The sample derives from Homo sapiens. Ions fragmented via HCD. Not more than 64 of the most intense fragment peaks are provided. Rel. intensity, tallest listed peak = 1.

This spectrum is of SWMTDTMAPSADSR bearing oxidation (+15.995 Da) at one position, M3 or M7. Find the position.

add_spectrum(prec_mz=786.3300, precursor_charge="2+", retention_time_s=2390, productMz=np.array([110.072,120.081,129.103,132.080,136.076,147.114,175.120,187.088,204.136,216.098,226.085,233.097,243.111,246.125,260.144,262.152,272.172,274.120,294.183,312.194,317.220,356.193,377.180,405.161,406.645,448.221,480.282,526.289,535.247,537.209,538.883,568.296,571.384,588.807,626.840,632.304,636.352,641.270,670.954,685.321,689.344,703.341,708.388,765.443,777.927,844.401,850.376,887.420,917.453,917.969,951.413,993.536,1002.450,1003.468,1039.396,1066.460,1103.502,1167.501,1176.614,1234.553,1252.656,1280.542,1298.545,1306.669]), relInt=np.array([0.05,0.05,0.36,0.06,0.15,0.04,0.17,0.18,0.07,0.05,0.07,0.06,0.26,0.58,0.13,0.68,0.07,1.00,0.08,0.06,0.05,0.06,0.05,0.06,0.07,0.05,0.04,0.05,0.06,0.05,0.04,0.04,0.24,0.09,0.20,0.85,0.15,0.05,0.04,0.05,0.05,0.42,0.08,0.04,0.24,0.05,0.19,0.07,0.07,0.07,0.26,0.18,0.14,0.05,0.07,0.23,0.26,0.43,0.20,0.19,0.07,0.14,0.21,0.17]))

The modification sits at M7, so the peptide is SWMTDTM[Oxidation]APSADSR. When tested against y8 at 850.376, y10 at 1066.460 and y11 at 1167.501, the placement at M7 holds and the placement at M3 does not.

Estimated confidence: 99%
Peak assignments: 175.120 (y1); 233.097 (int MT); 246.125 (a2); 262.152 (y2); 274.120 (b2); 377.180 (y3); 405.161 (b3); 448.221 (y4); 535.247 (y5); 632.304 (y6); 703.341 (y7); 850.376 (y8); 1002.450 (y10-CH4SO); 1066.460 (y10); 1103.502 (y11-CH4SO); 1167.501 (y11); 1280.542 (y12-H2O); 1298.545 (y12)